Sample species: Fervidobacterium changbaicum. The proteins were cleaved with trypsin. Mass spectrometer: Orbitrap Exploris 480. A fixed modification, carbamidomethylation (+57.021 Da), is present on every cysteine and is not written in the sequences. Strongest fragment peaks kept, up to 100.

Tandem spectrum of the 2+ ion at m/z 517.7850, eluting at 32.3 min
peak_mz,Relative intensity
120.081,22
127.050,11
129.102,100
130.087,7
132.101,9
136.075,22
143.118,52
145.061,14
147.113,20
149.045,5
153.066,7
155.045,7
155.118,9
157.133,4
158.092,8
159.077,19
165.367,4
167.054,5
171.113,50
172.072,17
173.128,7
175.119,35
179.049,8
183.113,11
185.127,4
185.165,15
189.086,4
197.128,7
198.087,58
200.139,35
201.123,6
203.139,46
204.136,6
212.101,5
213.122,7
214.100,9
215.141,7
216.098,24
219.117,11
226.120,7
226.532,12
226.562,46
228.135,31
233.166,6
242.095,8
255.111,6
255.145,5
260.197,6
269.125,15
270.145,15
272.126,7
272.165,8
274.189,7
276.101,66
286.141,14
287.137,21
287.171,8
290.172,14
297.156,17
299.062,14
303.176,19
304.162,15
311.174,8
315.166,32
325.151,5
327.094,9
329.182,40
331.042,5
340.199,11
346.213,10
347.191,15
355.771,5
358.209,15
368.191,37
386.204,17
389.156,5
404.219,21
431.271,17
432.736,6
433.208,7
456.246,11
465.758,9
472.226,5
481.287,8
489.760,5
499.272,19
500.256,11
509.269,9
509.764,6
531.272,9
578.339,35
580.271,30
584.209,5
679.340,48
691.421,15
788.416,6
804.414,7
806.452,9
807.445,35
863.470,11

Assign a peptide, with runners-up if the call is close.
{"NLKVFEER": "99%"}

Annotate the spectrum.
- y1, 175.119
- y2, 304.162
- y3, 433.208
- y4, 580.271
- y5, 679.340
- y6, 807.445
- y6++, 404.219
- b2, 228.135
- y1-NH3, 158.092
- y2-NH3, 287.137
- a2, 200.139
- precursor-NH3++, 509.269
- immonium F, 120.081